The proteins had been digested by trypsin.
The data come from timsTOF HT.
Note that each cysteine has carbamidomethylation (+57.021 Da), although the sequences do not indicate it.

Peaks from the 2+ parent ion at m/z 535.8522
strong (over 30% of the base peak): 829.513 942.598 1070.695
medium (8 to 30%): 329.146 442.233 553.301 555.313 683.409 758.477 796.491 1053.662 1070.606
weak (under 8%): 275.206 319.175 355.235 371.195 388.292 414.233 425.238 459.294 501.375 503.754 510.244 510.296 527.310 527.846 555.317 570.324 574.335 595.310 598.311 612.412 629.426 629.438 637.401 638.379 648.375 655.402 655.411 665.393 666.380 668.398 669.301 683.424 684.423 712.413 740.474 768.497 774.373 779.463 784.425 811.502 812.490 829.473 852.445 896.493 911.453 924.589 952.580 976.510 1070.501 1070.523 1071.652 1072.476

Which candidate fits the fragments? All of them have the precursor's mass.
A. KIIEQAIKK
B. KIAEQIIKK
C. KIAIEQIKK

KIAEQIIKK, labeled B. Matched b and y ions stand at 7 for A, 11 for B and 8 for C.

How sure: secure, 99%
Peak annotations:
275.206	y2
329.146	AEQ internal
355.235	QII internal
371.195	EQI internal
388.292	y3
425.238	b4-NH3
442.233	IAEQ internal
501.375	y4
553.301	b5-NH3
570.324	b5
612.412	y5-NH3
629.438	y5
655.411	a6
665.393	b6-H2O
666.380	b6-NH3
683.409	b6
758.477	y6
768.497	a7
779.463	b7-NH3
796.491	b7
811.502	y7-H2O
812.490	y7-NH3
829.513	y7
924.589	b8
942.598	y8
1070.695	precursor